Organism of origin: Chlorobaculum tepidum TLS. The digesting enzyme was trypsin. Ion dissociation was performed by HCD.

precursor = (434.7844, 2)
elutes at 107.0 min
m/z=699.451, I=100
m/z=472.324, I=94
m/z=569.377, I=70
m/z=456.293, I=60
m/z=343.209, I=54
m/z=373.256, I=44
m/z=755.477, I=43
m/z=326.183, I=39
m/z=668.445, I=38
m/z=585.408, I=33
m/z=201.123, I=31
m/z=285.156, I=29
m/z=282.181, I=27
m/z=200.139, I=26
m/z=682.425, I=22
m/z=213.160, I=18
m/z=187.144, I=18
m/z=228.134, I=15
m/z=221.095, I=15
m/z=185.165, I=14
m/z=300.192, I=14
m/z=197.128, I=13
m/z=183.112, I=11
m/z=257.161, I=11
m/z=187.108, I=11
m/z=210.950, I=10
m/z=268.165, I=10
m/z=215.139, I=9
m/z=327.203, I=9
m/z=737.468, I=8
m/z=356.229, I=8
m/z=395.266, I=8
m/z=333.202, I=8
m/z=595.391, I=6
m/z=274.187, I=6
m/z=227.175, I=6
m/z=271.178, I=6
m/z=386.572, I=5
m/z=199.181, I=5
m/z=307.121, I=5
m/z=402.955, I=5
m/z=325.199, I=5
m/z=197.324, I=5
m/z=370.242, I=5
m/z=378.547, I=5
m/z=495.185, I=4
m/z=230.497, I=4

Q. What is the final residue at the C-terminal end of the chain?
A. Arginine, i.e. R.

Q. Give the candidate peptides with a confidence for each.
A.
1. LSVLLPAR (99%)

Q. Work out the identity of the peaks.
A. 569.38 (y5) | 456.29 (y4) | 343.21 (y3) | 755.48 (y7) | 326.18 (y3-NH3) | 668.45 (y6) | 201.12 (b2) | 282.18 (b3-H2O) | 213.16 (internal VL) | 185.17 (internal VL-CO) | 300.19 (b3) | 183.11 (b2-H2O) | 187.11 (internal SV) | 737.47 (y7-H2O) | 395.27 (b4-H2O) | 227.18 (internal LL) | 199.18 (internal LL-CO) | 325.20 (y3-H2O)

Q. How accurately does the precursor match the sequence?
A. The computed m/z is 434.7844; the error is therefore +0.1 ppm.

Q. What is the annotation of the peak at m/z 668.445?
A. m/z 668.445 is labelled y6, which refers to the last 6 residues (VLLPAR), charge 1+.